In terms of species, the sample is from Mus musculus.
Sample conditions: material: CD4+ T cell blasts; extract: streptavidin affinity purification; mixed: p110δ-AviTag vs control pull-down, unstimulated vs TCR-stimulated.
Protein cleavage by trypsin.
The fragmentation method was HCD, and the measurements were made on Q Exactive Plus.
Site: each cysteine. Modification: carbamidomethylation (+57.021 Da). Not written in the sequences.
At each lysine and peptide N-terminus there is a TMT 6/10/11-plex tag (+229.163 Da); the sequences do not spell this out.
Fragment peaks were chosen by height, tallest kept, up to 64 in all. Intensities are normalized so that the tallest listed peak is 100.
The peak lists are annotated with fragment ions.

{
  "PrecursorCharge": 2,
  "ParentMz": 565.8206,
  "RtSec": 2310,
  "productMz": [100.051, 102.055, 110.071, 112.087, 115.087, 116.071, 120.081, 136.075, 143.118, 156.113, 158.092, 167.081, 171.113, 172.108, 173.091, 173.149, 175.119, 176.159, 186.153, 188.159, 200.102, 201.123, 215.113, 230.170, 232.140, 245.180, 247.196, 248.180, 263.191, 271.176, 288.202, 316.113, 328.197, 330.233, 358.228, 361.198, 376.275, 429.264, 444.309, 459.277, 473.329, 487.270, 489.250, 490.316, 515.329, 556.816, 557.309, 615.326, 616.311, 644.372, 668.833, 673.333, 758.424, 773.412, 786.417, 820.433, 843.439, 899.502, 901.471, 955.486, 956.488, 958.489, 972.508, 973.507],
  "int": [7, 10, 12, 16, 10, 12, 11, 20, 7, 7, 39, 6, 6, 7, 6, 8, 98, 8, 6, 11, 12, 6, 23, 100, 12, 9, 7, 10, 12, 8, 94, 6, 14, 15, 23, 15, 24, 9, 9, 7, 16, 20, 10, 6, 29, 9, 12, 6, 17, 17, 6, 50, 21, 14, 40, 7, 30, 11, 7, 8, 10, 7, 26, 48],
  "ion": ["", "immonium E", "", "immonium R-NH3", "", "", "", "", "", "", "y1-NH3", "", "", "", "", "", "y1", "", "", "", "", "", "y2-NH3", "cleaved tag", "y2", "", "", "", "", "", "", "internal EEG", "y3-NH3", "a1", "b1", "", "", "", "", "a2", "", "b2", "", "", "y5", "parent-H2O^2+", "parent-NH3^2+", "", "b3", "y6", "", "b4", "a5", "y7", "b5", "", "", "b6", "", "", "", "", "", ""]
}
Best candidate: QEEGLLGR
Match confidence: confident, 99%
Calculated monoisotopic mass: 1129.6294 Da; Precursor mass error: -2.5 ppm; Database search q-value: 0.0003; Protein match: Phosphatidylinositol 3,4,5-trisphosphate 5-phosphatase 1 (Inpp5d, Q9ES52); Position in protein: 1180-1187; Organism: Mus musculus; Neutral mass: 1129.627 Da; Stretches of unproven order: none